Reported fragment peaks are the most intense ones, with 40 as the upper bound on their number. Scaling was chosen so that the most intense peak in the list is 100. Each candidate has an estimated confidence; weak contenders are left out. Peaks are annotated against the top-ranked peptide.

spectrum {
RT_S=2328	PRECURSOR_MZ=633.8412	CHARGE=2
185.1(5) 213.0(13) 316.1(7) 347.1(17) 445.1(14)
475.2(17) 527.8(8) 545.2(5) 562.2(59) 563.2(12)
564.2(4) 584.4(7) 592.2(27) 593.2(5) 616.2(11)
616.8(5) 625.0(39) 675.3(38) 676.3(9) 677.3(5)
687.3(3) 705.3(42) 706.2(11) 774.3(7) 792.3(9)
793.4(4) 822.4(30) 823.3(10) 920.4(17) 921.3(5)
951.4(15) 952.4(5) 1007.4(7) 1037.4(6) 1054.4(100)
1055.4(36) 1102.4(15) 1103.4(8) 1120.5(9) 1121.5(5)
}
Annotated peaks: 347.1: y3+, 475.2: y4+, 562.2: y5+, 675.3: y6+, 822.4: y7+, 951.4: y8+, 1054.4: y9+, 527.8: y9++, 584.4: y10++, 213.0: b2+, 316.1: b3+, 445.1: b4+, 592.2: b5+, 705.3: b6+, 792.3: b7+, 920.4: b8+, 1007.4: b9+, 1120.5: b10+, 545.2: y5-NH3+, 1037.4: y9-NH3+, 687.3: b6-H2O+, 774.3: b7-H2O+, 1102.4: b10-H2O+, 185.1: a2+, 625.0: precursor-H2O++, 563.2: y5+ 13C, 593.2: b5+ 13C, 676.3: y6+ 13C, 706.2: b6+ 13C, 793.4: b7+ 13C, 823.3: y7+ 13C, 921.3: b8+ 13C, 952.4: y8+ 13C, 1055.4: y9+ 13C, 1121.5: b10+ 13C
Candidate: VLCEFISQSIK, probability 99%
Mass error: -0.9 ppm | Intensity explained: 95% | Bonds covered: 10 of 10 | Protein match: Apolipoprotein B-100 (APOB, P04114) | Residues: 3192-3202 | Peptide ends: one end was not made by the enzyme | Stretches of unproven order: none

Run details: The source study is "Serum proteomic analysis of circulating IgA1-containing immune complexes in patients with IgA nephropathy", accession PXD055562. Organism(s): Homo sapiens. Digestion protease: trypsin. What were the spectra measured on? LTQ Orbitrap Velos. The fragment scans are low resolution (about ±0.5 m/z).